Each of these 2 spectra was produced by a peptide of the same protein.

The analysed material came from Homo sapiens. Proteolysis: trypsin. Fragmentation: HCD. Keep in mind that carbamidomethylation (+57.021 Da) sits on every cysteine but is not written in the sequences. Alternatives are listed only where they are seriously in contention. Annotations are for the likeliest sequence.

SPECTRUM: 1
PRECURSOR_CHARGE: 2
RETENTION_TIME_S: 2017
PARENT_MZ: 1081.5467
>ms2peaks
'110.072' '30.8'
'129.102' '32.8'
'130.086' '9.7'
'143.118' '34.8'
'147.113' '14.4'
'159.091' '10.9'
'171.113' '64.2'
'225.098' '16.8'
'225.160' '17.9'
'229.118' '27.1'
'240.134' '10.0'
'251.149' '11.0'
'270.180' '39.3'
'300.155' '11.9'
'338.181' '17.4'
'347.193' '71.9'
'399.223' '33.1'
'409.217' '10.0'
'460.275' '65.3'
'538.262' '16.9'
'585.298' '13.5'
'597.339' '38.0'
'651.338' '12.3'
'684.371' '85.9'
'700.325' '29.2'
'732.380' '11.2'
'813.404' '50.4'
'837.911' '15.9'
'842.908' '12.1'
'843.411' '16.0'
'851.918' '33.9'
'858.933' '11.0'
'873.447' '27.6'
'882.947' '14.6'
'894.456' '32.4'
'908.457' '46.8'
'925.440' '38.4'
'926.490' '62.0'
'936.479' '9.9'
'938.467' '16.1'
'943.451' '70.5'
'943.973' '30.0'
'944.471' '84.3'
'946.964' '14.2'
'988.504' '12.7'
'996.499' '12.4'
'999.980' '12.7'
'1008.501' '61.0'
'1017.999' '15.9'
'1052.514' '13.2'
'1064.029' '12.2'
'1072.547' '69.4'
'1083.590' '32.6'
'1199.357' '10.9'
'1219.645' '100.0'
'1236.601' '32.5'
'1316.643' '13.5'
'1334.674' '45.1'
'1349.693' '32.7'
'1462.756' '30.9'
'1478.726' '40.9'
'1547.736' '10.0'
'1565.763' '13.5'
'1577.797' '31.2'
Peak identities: 147.113 = y1 +K, 347.193 = y3 +AE, 460.275 = y4 +L, 597.339 = y5 +H, 684.371 = y6 +S, 813.404 = y7 +E, 926.490 = y8 +L, 1219.645 = y11 +HGV, 1334.674 = y12 +D, 1462.756 = y13 +K, 1577.797 = y14 +D, 946.964 = y16 2+ +EW, 996.499 = y17 2+ +V, 171.113 = b2 +VA, 270.180 = b3 +V, 399.223 = b4 +E, 585.298 = b5 +W, 700.325 = b6 +D, 943.451 = b8 +KD, 1236.601 = b11 +HGV, 1349.693 = b12 +L, 1478.726 = b13 +E, 1565.763 = b14 +S, 851.918 = b15 2+ +H, 908.457 = b16 2+ +L, 943.973 = b17 2+ +A, 1008.501 = b18 2+ +E, 129.102 = y1-H2O, 130.086 = y1-NH3, 1316.643 = y12-H2O, 873.447 = y15-H2O 2+, 925.440 = b8-H2O, 1547.736 = b14-H2O, 842.908 = b15-H2O 2+, 843.411 = b15-NH3 2+, 999.980 = b18-NH3 2+, 143.118 = a2, 1072.547 = parent-H2O 2+, 225.098 = internal-SH, 229.118 = internal-VE, 251.149 = internal-HL, 300.155 = internal-AVE, 338.181 = internal-SHL, 409.217 = internal-SHLA, 110.072 = immonium H, 159.091 = immonium W
Peptide: VAVEWDKDHGVLESHLAEK (firm, 99%)

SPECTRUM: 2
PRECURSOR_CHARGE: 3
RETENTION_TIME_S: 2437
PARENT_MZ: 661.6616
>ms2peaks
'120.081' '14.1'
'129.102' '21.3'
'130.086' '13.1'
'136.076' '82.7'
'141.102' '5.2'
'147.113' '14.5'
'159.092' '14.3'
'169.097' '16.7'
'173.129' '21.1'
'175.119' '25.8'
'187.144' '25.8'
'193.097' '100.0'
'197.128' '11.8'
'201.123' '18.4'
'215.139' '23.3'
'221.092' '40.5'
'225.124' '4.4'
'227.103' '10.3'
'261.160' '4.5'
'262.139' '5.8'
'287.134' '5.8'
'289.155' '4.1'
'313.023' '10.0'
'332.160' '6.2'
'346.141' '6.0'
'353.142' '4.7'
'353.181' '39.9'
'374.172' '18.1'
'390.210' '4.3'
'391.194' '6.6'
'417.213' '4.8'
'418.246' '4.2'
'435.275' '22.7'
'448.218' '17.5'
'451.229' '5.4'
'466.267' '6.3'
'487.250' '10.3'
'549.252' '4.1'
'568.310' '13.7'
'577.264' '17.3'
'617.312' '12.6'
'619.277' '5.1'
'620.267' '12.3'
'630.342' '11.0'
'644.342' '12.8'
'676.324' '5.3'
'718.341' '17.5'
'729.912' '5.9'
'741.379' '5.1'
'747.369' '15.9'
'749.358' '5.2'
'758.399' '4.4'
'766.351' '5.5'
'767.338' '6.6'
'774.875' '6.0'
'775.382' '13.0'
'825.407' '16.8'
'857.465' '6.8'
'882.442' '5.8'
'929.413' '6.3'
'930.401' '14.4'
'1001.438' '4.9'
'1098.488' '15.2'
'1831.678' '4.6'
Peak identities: 147.113 = y1 +K, 262.139 = y2 +D, 448.218 = y3 +W, 577.264 = y4 +E, 676.324 = y5 +V, 747.369 = y6 +A, 617.312 = y11 2+, 718.341 = y13 2+ +SD, 774.875 = y14 2+ +L, 825.407 = y15 2+ +T, 221.092 = b2 +GY, 129.102 = y1-H2O, 130.086 = y1-NH3, 417.213 = b4-H2O, 193.097 = a2, 173.129 = internal-LS-CO, 187.144 = internal-LT-CO, 197.128 = internal-LT-H2O, 201.123 = internal-LS, 215.139 = internal-LT, 136.076 = immonium Y, 159.092 = immonium W
Peptide: GYLTLSDSGDKVAVEWDK (firm, 99%)

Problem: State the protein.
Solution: Soluble calcium-activated nucleotidase 1 (CANT1, Q8WVQ1).

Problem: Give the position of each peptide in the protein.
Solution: GYLTLSDSGDKVAVEWDK (132-149), VAVEWDKDHGVLESHLAEK (143-161).

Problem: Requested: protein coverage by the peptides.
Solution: The sequence coverage is 30 of 401 residues, equal to 7%.